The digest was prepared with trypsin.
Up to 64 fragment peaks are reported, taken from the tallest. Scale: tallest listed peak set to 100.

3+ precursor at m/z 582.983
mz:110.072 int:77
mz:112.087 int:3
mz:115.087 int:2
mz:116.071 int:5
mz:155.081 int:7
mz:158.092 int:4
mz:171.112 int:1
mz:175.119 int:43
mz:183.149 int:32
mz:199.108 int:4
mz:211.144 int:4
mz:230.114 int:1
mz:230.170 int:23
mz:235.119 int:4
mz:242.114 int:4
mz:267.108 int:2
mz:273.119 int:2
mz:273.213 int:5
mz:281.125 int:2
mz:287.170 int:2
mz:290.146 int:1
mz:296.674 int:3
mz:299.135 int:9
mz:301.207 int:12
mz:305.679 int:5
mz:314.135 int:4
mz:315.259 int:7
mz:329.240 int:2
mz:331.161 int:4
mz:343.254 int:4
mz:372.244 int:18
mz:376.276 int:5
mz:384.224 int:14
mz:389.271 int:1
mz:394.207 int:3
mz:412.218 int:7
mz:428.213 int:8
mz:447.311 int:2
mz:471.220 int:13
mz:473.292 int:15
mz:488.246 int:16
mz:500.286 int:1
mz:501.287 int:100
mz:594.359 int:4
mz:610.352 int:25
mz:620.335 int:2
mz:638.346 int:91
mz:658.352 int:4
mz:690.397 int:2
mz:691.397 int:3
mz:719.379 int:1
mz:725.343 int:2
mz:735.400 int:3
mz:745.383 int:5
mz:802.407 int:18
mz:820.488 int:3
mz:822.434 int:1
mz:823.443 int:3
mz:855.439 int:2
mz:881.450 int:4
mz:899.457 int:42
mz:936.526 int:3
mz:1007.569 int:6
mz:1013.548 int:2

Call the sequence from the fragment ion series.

The precursor's neutral mass is 1745.927 Da, given m/z 582.983 and charge 3+.

Here is the y series, read from the C-terminus and starting from water plus a proton (19.018):
y1 175.119: +156.101 = R
y2 290.146: +115.027 = D
y4 488.246: +198.100 = maybe P + T; order not shown
y6 658.352: +170.106 = maybe A + V, or G + L/I; order not shown
y7 745.383: +87.031 = S
y8 802.407: +57.024 = G
y9 899.457: +97.050 = P
Interval from the last y ion to the full peptide (MH+): 847.48 = unidentified residues

In the b series, reading runs from the N-terminus and begins at a proton (1.007):
b1 301.207: +300.200 = A with the terminal +229.16
b2 372.244: +71.037 = A
b3 501.287: +129.043 = E
b4 638.346: +137.059 = H
b5 735.400: +97.054 = P

Joining the ladders at b 735.400 and y 899.457: 113.08 = L/I

From these steps alone: (+229.16)-AAEHPLPGS[gap 170.106][gap 198.100]DR. L = Leu or Ile.

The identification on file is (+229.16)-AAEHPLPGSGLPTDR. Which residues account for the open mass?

170.106: GL, 170.106 by calculation
198.100: PT, 198.100 by calculation
Calculated mass 1745.926 Da; observed 1745.927 Da.

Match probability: 0.99
Identified fragments:
ion	m/z
b3	501.287
b4	638.346
immonium H	110.072
y1	175.119
y9	899.457
int. PL-CO	183.149
a4	610.352
intact tag	230.170
y8	802.407
b2	372.244
y4	488.246
a3	473.292
y4-NH3	471.220
b1	301.207
int. PGSG	299.135
int. PGSGL	412.218
int. PG	155.081
a1	273.213
y7	745.383
int. PL	211.144
int. PTD	314.135
int. HP	235.119
int. PGS	242.114
y6	658.352
int. PT	199.108
y9-H2O	881.450
y1-NH3	158.092
b5	735.400
immonium R-NH3	112.087
y2-NH3	273.119
b4-H2O	620.335
int. EH	267.108
int. GL	171.112
y2	290.146